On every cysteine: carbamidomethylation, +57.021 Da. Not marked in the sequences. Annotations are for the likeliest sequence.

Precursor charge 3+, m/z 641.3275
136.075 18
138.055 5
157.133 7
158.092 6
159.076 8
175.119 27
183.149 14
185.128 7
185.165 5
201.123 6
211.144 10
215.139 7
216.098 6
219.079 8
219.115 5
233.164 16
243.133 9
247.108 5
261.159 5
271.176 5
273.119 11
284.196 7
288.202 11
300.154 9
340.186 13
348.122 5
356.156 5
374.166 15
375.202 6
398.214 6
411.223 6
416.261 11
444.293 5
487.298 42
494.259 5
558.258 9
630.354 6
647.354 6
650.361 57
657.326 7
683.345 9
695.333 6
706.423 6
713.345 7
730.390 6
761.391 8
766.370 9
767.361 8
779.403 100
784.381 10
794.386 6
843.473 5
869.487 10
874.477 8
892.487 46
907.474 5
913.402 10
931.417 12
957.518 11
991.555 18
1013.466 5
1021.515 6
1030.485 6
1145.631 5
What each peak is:
mz,ion
136.075,Imm-Y
158.092,y(1)-NH3
159.076,b(2)
175.119,y(1)
183.149,int PL-CO
211.144,int PL
215.139,int LE-CO
216.098,int NT
219.079,int AM(+15.99)
243.133,int LE
271.176,y(2)-NH3
273.119,b(3)
288.202,y(2)
340.186,int PLE
348.122,int EAM(+15.99)
356.156,b(4)-H2O
374.166,b(4)
411.223,int PLEA
416.261,y(3)
487.298,y(4)
558.258,int PLEAM(+15.99)
650.361,y(5)
657.326,int PLEAM(+15.99)V
695.333,b(7)-H2O
713.345,b(7)
761.391,y(6)-H2O
766.370,b(8)-H2O
767.361,b(8)-NH3
779.403,y(6)
784.381,b(8)
874.477,y(7)-H2O
892.487,y(7)
913.402,b(9)-H2O
931.417,b(9)
991.555,y(8)
1013.466,b(10)-NH3
1030.485,b(10)
1145.631,y(10)-CH4SO
Rank 1: TGNTPLEAM(+15.99)VIEYAQLR (confident)
Modified residues: oxidation on M9 | Error: -0.4 ppm | Explained intensity: 77% | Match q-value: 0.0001 | Protein: Pyruvate carboxyltransferase (Cthe_3157, A3DK73) | Neutral mass: 1920.961 Da

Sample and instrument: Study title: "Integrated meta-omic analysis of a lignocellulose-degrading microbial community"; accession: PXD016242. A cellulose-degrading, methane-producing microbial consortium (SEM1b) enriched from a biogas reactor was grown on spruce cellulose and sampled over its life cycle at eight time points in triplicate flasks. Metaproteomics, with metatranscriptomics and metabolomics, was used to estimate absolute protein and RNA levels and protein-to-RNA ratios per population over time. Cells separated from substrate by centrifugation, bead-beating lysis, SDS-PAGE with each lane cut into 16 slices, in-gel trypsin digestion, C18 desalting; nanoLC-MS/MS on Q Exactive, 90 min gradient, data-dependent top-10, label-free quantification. Digestion was done with trypsin. Fragmentation: HCD; instrument: Q Exactive.